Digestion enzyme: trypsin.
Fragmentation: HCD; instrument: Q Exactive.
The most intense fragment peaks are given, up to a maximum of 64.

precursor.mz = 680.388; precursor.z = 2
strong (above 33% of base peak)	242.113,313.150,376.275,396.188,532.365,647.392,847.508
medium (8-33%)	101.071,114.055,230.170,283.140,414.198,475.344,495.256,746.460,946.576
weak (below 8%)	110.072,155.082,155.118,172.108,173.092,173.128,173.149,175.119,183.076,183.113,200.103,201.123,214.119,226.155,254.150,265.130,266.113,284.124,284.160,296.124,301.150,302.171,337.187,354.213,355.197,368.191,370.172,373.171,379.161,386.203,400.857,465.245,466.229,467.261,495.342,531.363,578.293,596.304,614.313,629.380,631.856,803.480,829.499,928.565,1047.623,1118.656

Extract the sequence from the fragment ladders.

Given a precursor m/z of 680.388 and a charge of 2+, the neutral mass equals 1358.761 Da.

y series, reading in from the C-terminus, initial value water plus a proton (19.018):
y1 376.275: +357.257 = K(+229.16)
y2 475.344: +99.069 = V
y3 532.365: +57.021 = G
y4 647.392: +115.027 = D
y5 746.460: +99.068 = V
y6 847.508: +101.048 = T
y7 946.576: +99.068 = V
y8 1047.623: +101.047 = T
y9 1118.656: +71.033 = A
Going from the last y ion to the whole peptide (MH+): 241.11 = an unresolved gap

The b ladder begins at 1.007 (a proton) and is read from the N-terminus:
b1 114.055: +113.048 = A with the terminal +42.01
b2 242.113: +128.058 = Q
b3 313.150: +71.037 = A
b4 414.198: +101.048 = T
b6 614.313: +200.115 = a gap (could be L/I + S, or T + V, in either order)

Match: (ac)-AQATVTVDGVK(tmt), calculated mass 1358.761 Da.

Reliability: 99%
What each peak is:
- Q immonium, 101.071
- b1, 114.055
- AT-H2O internal, 155.082
- QA-CO internal, 172.108
- AT internal, 173.092
- TV-CO internal, 173.128
- TV-H2O internal, 183.113
- QA internal, 200.103
- TV internal, 201.123
- a2, 214.119
- whole tag, 230.170
- b2, 242.113
- QAT-H2O internal, 283.140
- TVT-H2O internal, 284.160
- b3-NH3, 296.124
- QAT internal, 301.150
- TVT internal, 302.171
- b3, 313.150
- TVDG internal, 373.171
- y1, 376.275
- a4, 386.203
- b4-H2O, 396.188
- b4, 414.198
- y2, 475.344
- b5-H2O, 495.256
- y3, 532.365
- b6-H2O, 596.304
- b6, 614.313
- y4-H2O, 629.380
- y4, 647.392
- y5, 746.460
- y6-H2O, 829.499
- y6, 847.508
- y7-H2O, 928.565
- y7, 946.576
- y8, 1047.623
- y9, 1118.656